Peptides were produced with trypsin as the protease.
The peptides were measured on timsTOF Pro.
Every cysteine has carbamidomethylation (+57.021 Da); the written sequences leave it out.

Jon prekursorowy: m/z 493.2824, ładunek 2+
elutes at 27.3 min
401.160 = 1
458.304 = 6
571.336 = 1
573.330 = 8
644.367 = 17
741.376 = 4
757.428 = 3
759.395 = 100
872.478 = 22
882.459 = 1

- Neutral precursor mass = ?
  984.550 Da, where the mass equals 2 times (m/z − 1.00728).

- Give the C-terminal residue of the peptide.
  R, arginine.

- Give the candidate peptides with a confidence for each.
  #1 LIDADVLAR (prob. 99%)

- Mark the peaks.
  401.160 [internal-DADV] | 458.304 [y4] | 573.330 [y5] | 644.367 [y6] | 741.376 [y7-18] | 759.395 [y7] | 872.478 [y8]

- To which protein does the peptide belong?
  Tryptophan--tRNA ligase, cytoplasmic (PDIGIT_LOCUS7219, A0A9W4UDV2), residues 61 to 69.

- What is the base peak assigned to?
  What appears at m/z 759.395 is y7, namely the last 7 residues (DADVLAR), charge 1+.

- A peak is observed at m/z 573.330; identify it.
  The peak at m/z 573.330 is y5: the last 5 residues (DVLAR), charge 1+.